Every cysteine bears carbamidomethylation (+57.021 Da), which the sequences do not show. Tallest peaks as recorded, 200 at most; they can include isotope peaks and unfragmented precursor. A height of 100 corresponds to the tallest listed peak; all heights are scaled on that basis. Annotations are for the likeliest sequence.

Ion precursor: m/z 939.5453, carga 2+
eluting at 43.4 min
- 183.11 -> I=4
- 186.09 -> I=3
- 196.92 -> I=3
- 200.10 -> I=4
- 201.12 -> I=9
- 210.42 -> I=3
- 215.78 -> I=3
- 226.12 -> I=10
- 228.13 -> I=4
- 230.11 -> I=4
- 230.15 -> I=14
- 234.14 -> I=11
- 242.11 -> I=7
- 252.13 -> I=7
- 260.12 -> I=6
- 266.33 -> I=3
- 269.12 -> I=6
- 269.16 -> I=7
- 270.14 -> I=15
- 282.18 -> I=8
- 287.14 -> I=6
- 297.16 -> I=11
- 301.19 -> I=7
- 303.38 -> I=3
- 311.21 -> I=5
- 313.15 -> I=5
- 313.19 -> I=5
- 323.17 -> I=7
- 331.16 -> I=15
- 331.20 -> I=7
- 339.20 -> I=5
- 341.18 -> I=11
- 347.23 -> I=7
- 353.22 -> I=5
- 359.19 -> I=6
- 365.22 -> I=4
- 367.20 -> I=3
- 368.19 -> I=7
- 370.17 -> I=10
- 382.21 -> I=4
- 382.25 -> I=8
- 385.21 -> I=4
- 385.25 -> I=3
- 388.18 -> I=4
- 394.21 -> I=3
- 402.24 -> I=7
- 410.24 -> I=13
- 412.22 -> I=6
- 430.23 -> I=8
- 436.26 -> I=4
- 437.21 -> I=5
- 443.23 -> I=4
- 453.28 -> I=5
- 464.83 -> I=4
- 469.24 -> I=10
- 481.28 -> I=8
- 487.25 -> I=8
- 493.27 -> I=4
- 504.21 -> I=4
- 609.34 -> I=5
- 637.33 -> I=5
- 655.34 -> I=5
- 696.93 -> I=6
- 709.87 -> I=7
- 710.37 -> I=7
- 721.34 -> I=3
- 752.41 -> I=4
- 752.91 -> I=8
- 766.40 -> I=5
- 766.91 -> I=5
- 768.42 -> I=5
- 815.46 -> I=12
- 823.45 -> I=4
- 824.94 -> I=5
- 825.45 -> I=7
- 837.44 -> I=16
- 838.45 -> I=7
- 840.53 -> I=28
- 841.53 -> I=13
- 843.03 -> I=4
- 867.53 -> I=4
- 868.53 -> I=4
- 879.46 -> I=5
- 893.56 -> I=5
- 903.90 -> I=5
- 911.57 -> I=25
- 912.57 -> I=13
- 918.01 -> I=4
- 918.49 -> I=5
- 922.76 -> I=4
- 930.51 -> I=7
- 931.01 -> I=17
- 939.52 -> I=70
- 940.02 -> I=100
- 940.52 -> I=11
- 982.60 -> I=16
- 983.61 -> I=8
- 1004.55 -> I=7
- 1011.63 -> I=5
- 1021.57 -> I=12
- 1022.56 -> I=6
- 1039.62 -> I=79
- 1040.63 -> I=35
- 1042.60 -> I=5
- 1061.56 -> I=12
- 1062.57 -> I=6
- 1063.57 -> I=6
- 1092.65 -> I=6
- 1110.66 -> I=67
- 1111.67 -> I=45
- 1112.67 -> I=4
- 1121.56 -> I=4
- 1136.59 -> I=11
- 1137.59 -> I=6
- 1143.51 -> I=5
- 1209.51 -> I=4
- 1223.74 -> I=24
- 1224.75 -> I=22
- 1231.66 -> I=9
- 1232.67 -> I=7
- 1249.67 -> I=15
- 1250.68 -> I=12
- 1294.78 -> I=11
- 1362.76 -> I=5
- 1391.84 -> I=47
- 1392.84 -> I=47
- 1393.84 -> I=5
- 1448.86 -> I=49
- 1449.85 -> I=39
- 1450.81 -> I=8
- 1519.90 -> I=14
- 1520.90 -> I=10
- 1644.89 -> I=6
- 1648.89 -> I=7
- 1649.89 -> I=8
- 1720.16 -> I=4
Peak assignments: y2 +T(-h2o)K at 230.15, y9 at 840.53, y10 +A at 911.57, y11 +A at 982.60, y12 +G at 1039.62, y13 +A at 1110.66, y14 +L at 1223.74, y15 +A at 1294.78, y16 +P at 1391.84, y17 +G at 1448.86, y18 +A at 1519.90, b2 +VT at 201.12, b4 +SA at 359.19, b5 +A at 430.23, b6 +G at 487.25, b8 +PA at 655.34, b9 +L at 768.42, y10-18 at 893.56, y13-18 at 1092.65, b2-18 at 183.11, b3-18 at 270.14, b4-18 at 341.18, b5-18 at 412.22, b6-18 at 469.24, b8-18 at 637.33, a4 at 331.20, a5 at 402.24, int. AAG at 200.10, int. AGP at 226.12, int. GLG at 228.13, int. SAA at 230.11, int. TSA-18 at 242.11, int. TSA at 260.12, int. PAL at 282.18, int. SAAG at 287.14, int. AAGP at 297.16, int. ALAG at 313.19, int. TSAA at 331.16, int. GPAL at 339.20, int. PALA at 353.22, int. PALAG at 410.24, int. PALAGA at 481.28, y9 isotope at 841.53, y10 isotope at 912.57, y11 isotope at 983.61, y12 isotope at 1040.63, y13 isotope at 1111.67, y13 2nd isotope at 1112.67, y14 isotope at 1224.75, y16 isotope at 1392.84, y16 2nd isotope at 1393.84, y18 isotope at 1520.90
Call: VTSAAGPALAGAAKGLGAALT(-h2o)K
How sure: 65%
Could also be: nothing close

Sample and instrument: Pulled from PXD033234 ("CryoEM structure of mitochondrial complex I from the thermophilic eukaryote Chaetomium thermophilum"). Source species: Thermochaetoides thermophila. Sample details: material: purified mitochondrial complex I. Digestion enzyme: trypsin. The instrument was Orbitrap Fusion Lumos, and the fragmentation method was HCD.